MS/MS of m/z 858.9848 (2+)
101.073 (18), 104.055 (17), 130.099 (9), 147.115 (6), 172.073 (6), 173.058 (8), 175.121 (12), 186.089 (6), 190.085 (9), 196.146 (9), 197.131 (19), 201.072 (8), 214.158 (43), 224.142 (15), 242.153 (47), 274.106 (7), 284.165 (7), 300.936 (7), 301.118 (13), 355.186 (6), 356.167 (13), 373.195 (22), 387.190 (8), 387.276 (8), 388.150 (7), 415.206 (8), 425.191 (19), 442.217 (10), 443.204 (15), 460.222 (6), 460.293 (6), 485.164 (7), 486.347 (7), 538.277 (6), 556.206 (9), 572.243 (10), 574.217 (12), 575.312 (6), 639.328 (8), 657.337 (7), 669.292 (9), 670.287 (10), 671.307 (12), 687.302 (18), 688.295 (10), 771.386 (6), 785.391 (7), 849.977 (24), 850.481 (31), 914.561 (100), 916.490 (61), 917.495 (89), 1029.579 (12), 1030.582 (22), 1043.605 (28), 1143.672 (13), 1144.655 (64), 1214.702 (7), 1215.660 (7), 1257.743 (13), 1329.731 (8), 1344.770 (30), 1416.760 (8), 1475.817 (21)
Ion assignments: 175.121: y1, 387.276: y3, 486.347: y4, 914.561: y8, 1043.605: y9, 1144.655: y10, 1257.743: y11, 1344.770: y12, 1475.817: y13, 242.153: b2, 373.195: b3, 224.142: b2-H2O, 355.186: b3-H2O, 356.167: b3-NH3, 442.217: b4-H2O, 443.204: b4-NH3, 657.337: b6-NH3, 785.391: b7-H2O, 101.073: a1, 214.158: a2, 849.977: prec-H2O 2+, 104.055: immonium M, 850.481: prec-H2O 2+ isotope
ID: QLMSLTEPMSIVVIR
Confidence: 0.99
PTMs: none; Chemical formula: C75H133N19O22S2; Theoretical neutral mass: 1715.9314 Da; Precursor mass error: +13.8 ppm; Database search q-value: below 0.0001
Probable co-eluting peptide: DGQSDALIPMIDDVVK/2 at m/z 858.45, with 147.115: y1, 173.058: b2, 301.118: b3, 388.150: b4, 574.217: b6, 575.312: y5, 687.302: b7, 916.490: y8, 1029.579: y9

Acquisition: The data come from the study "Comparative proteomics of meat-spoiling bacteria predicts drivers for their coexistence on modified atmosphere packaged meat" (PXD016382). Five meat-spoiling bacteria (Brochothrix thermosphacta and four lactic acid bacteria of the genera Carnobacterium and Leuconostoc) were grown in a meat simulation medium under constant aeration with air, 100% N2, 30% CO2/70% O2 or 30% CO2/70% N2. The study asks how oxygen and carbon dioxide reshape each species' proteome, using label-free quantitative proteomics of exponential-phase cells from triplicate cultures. The sample: material: bacterial cells; medium: meat simulation medium; time: exponential growth phase. The proteins had been digested by trypsin. Note that the data were acquired on Q Exactive HF-X with HCD fragmentation.